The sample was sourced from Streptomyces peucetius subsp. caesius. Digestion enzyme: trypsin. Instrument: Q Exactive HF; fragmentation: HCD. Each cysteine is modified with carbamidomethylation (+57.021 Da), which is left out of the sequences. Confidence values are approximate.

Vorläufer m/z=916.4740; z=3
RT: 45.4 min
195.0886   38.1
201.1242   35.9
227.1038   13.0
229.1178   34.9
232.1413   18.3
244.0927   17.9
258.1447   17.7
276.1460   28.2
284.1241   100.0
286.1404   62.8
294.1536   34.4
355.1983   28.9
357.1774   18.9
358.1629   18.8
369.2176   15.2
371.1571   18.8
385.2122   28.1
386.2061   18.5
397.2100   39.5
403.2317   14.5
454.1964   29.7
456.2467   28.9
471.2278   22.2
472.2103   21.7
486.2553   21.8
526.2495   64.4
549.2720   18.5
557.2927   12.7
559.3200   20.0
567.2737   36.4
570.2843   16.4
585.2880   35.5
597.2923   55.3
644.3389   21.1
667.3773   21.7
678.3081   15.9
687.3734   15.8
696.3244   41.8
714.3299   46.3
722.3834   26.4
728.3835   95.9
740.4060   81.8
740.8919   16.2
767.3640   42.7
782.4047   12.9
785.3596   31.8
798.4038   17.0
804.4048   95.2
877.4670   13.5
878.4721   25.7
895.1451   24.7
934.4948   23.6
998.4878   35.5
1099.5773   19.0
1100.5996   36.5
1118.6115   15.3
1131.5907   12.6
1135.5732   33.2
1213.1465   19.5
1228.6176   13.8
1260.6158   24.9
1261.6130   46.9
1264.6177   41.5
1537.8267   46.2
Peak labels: 804.40 is y8, 998.49 is y10, 740.89 is y16++, 798.40 is y17++, 1131.59 is y23++, 229.12 is b2, 286.14 is b3, 385.21 is b4, 486.26 is b5, 740.41 is y8-CH4SO, 877.47 is y9-CH4SO, 1118.61 is y12-CH4SO, 201.12 is a2, 258.14 is a3, 895.15 is p-CH4SO+++
Possible peptides: {"DLGVTPEKVNVN(+0.98)GGAIALGHPIGM(+15.99)SGAR": 0.85, "none of these": 0.15}
Chemical formula: C117H195N35O39S
Precursor mass error: -2.6 ppm
Cleavages seen: 8 of 27
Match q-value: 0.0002
Protein's organism: Streptomyces peucetius